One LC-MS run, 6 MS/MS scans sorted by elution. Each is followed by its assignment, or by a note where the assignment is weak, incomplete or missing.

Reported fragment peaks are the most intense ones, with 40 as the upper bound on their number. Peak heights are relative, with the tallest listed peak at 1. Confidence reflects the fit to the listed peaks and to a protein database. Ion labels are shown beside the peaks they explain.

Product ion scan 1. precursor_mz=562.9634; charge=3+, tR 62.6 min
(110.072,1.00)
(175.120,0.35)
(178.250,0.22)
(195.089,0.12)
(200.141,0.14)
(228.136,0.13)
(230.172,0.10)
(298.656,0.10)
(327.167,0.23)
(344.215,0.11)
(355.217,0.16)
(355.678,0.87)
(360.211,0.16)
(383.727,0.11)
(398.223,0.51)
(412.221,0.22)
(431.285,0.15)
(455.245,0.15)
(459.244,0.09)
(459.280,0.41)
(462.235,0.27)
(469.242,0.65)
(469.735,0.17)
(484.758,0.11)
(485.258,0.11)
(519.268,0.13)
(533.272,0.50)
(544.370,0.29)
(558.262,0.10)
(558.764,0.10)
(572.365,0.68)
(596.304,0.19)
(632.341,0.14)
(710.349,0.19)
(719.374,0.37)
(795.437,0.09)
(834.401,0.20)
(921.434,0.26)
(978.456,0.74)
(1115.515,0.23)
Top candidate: no reliable match

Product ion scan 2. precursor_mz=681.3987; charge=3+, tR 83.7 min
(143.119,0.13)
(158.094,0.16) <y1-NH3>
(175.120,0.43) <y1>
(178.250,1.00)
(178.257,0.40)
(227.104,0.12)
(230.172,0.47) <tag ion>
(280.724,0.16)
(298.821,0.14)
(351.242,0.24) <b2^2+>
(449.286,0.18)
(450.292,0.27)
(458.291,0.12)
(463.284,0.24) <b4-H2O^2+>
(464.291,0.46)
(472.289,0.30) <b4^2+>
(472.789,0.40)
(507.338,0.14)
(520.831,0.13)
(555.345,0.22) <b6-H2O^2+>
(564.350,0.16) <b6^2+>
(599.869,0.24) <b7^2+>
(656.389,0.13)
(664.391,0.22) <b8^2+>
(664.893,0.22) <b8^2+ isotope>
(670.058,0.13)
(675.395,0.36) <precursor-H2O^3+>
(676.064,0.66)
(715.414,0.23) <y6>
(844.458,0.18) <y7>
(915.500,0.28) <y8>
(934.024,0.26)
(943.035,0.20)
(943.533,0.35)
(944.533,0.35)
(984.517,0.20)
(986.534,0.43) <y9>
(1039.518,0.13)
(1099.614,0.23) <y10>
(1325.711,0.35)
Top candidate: [+229.1629]-K[+229.1629]NP[+15.9949]EIAAEIEQGIR
ID confidence: fair, 70%

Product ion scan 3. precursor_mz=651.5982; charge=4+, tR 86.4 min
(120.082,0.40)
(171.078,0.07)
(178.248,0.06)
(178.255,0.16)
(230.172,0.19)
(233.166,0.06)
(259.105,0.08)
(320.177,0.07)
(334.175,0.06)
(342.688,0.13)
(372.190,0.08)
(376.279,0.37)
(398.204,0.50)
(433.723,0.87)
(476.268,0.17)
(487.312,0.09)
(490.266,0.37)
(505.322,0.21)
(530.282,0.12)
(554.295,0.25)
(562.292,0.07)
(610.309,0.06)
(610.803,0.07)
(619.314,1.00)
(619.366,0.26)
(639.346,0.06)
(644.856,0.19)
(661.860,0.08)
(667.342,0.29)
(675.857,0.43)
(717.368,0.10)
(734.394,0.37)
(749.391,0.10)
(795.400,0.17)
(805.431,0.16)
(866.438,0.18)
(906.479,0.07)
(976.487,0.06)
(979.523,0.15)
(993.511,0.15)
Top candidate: no reliable match

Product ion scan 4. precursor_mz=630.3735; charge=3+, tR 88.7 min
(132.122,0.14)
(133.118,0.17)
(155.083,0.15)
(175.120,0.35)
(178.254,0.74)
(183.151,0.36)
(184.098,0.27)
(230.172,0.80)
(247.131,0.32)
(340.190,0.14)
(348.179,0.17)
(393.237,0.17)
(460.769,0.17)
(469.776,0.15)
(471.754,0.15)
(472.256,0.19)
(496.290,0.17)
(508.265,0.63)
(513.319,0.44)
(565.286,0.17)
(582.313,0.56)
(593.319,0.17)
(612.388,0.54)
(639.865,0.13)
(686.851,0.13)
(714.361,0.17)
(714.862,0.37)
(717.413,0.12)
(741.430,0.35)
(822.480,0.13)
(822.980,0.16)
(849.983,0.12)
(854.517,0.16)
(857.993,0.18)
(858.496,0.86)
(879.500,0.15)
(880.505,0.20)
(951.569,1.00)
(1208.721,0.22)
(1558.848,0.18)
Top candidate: no reliable match

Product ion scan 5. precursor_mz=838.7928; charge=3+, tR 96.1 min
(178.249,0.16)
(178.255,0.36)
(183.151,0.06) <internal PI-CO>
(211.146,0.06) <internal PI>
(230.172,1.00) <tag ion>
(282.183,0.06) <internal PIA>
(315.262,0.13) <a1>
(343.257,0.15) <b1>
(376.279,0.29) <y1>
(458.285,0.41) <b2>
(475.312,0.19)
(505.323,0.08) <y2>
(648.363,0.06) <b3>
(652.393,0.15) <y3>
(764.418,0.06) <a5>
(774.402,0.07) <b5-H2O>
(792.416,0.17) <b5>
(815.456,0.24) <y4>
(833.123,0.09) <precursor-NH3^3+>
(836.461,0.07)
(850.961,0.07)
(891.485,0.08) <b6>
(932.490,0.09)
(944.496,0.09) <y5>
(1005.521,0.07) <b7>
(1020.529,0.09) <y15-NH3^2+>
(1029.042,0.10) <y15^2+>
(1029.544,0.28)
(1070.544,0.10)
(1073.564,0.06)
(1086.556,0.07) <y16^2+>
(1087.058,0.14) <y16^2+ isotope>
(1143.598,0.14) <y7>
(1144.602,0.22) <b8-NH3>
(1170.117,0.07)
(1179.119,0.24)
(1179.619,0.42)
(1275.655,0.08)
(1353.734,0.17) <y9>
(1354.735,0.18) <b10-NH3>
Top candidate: [+229.1629]-IDW[+3.9949]GSVNRPIAQEYFEK[+229.1629]
ID confidence: good, 90%

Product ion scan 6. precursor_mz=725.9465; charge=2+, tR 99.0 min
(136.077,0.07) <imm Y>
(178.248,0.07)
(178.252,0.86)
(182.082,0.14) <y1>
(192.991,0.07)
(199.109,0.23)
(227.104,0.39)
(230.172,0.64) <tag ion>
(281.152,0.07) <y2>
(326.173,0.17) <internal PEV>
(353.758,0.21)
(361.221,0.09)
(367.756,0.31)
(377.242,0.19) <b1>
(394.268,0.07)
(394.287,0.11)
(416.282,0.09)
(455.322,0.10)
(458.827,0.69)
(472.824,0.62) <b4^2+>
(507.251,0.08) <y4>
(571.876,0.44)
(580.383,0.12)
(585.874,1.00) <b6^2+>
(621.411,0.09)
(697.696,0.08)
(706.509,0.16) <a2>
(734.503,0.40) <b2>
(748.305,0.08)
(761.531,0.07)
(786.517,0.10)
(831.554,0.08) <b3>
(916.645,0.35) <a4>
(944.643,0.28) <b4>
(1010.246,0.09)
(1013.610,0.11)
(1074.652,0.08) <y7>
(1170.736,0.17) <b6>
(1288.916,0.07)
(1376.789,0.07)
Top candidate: [+229.1629]-FK[+229.1629]PLPEVY
ID confidence: firm, 99%

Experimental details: The origin of the sample is Desulfitobacterium hafniense DCB-2. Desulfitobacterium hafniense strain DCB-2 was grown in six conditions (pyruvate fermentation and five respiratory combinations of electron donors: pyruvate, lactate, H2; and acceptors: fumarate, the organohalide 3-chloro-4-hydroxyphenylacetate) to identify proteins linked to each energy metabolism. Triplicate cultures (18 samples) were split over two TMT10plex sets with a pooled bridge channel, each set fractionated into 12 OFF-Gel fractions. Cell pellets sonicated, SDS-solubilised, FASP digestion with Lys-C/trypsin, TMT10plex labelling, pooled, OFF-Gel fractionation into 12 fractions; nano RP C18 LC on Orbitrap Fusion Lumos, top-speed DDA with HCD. Sample details: strain: DCB-2; material: cells; extract: OFF-Gel peptide fraction; fraction: 03. Digestion of the proteins employed trypsin. Mass spectrometer: Orbitrap Fusion Lumos. Fragmentation method: HCD.